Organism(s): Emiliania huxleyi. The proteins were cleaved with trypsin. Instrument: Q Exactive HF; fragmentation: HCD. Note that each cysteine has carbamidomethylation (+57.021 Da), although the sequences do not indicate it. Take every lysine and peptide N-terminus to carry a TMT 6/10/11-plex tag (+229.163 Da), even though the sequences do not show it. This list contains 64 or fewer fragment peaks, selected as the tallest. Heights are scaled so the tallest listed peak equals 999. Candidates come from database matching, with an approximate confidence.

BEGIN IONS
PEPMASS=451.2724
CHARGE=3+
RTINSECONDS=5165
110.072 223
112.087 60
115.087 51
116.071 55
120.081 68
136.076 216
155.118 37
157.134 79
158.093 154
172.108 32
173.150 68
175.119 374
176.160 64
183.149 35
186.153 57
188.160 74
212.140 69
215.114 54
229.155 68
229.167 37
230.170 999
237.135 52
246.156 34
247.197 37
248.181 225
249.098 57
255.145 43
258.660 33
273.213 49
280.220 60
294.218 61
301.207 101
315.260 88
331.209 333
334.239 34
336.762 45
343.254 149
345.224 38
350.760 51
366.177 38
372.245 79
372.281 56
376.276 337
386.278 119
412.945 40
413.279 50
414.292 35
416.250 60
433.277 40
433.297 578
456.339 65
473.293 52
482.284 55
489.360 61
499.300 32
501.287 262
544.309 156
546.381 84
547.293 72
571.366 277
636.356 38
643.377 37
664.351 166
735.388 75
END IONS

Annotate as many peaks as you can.
376.276 = y1; 433.297 = y2; 546.381 = y3; 301.207 = b1; 372.245 = b2; 501.287 = b3; 664.351 = b4; 735.388 = b5; 273.213 = a1; 473.293 = a3; 636.356 = a4; 136.076 = Y immonium; 230.170 = cleaved tag

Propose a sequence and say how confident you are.
AAEYAAIGK
Match probability: 99%

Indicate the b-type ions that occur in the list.
b1, b2, b3, b4 and b5.

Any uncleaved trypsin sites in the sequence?
Missed sites: 0.